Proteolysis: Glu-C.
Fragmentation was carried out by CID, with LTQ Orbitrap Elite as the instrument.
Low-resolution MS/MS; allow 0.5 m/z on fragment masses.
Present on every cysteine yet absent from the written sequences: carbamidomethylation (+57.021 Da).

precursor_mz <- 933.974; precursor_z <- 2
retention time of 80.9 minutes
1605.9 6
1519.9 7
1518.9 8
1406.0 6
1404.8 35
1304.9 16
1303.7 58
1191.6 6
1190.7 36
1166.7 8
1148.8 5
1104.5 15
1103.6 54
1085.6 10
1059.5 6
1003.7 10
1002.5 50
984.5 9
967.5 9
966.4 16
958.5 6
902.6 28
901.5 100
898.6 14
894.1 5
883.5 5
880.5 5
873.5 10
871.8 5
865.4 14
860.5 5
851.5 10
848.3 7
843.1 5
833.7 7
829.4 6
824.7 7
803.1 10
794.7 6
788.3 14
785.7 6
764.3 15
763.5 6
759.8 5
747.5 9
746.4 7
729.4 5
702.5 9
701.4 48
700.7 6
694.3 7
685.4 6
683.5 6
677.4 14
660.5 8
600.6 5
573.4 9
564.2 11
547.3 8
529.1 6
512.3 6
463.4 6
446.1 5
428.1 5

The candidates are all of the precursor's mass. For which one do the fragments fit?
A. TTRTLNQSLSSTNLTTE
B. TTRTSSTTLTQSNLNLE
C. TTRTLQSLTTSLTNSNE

(C)

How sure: firm, 99%
Identified fragments: y4-17 at 446.1, y5 at 564.2, b5 at 573.4, y6 at 677.4, b6-18 at 683.5, b6 at 701.4, b6 isotope at 702.5, y7-18 at 746.4, y7 at 764.3, b7 at 788.3, y8-17 at 848.3, b16(2+) at 860.5, y8 at 865.4, a8 at 873.5, b8 at 901.5, b8 isotope at 902.6, y9 at 966.4, y9 isotope at 967.5, b9-18 at 984.5, b9 at 1002.5, b9 isotope at 1003.7, b10-18 at 1085.6, b10 at 1103.6, b10 isotope at 1104.5, b11 at 1190.7, b11 isotope at 1191.6, b12 at 1303.7, b12 isotope at 1304.9, b13 at 1404.8, b14 at 1518.9, b14 isotope at 1519.9, b15 at 1605.9